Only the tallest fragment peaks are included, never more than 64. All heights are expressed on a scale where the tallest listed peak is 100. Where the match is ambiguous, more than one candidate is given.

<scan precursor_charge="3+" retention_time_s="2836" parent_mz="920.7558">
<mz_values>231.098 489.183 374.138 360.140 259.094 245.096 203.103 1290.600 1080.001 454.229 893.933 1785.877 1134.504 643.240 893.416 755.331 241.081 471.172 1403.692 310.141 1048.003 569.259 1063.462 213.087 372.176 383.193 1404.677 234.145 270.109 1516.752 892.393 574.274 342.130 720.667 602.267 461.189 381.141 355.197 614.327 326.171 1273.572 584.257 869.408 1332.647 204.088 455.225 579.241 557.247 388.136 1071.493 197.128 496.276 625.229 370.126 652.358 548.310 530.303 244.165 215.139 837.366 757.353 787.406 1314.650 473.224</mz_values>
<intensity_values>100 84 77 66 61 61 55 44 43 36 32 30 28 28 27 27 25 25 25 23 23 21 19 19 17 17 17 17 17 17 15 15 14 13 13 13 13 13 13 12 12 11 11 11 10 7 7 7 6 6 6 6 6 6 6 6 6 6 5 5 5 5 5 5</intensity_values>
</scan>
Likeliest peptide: TEEEIPM(+15.99)EPGDIIGVAGNHWDGYSK (99%)
Monoisotopic mass: 2759.2385 Da
Mass error: +2.6 ppm
Intensity explained: 80%
Protein's organism: Mus musculus
Fragment ions: 231.098 = b2, 489.183 = b4, 374.138 = int. PM(+15.99)E, 360.140 = b3, 259.094 = int. EE, 245.096 = int. PM(+15.99), 203.103 = a2, 1290.600 = y12, 1080.001 = y20²⁺, 454.229 = y4, 1785.877 = y17, 1134.504 = y10, 643.240 = int. PM(+15.99)EPGD, 755.331 = y6, 241.081 = int. EE-H2O, 471.172 = b4-H2O, 1403.692 = y13, 1048.003 = y20-CH4SO²⁺, 569.259 = y5, 1063.462 = y9, 213.087 = b2-H2O, 372.176 = int. EEI, 383.193 = int. PGDI, 234.145 = y2, 270.109 = int. PGD, 1516.752 = y14, 892.393 = y7, 574.274 = a5, 342.130 = b3-H2O, 602.267 = b5, 461.189 = a4, 1273.572 = y12-NH3, 584.257 = b5-H2O, 388.136 = int. EEE, 1071.493 = y20-NH3²⁺, 496.276 = int. PGDII, 370.126 = int. EEE-H2O

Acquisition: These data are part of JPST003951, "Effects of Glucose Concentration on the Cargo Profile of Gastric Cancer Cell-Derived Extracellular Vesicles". Origin (species): Mus musculus. Recorded for this sample: strain: GAN-KP gastric cancer cells; material: extracellular vesicles from conditioned medium. Protease used: trypsin. Data were collected on Q Exactive.